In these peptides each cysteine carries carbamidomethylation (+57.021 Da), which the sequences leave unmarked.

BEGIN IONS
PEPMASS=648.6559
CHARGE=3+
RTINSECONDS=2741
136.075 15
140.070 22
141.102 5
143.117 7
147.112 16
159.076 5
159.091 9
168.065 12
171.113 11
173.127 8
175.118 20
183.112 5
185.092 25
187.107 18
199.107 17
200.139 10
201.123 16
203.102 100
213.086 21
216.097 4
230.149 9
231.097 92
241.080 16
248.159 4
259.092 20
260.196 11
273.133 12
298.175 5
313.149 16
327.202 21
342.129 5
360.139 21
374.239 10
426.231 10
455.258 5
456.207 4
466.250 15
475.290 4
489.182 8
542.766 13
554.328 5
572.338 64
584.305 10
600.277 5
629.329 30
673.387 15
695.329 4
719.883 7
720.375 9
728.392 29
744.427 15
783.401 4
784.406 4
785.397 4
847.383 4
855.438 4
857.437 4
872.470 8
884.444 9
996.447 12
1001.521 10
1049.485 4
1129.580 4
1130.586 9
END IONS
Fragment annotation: y1 +K 147.112, y2 +L 260.196, y3 +N 374.239, y4 +T 475.290, y5 +P 572.338, y6 +T 673.387, y7 +A 744.427, y9 +EQ 1001.521, y10 +Q 1129.580, y13 2+ +PTK 728.392, y15 2+ +EE 857.437, b2 +TE 231.097, b3 +E 360.139, b4 +E 489.182, y5-H2O 554.328, y13-NH3 2+ 719.883, y14-NH3 2+ 784.406, b2-H2O 213.086, b3-H2O 342.129, a2 203.102, internal-PT-CO 171.113, internal-PT 199.107, internal-TN 216.097, internal-TK 230.149, internal-EE-H2O 241.080, internal-EE 259.092, internal-PTN 313.149, internal-PTK 327.202, internal-PTNL 426.231, internal-PTKQ 455.258, internal-PTKQE 584.305
Sequence: TEEEPTKQEQATPTNLK
Match confidence: almost certain
Monoisotopic mass: 1942.9484 Da; From protein: Ryanodine receptor 3 isoform X1 (ryr3, A0A8M3ALN1); Residues the ladder does not order: T1-E2, P5-K7, E9-Q10

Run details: The sample comes from Danio rerio. Sample conditions: material: whole larvae; time: 6 days post fertilization. The protein sample was treated with trypsin for digestion. Mass spectrometer: Q Exactive.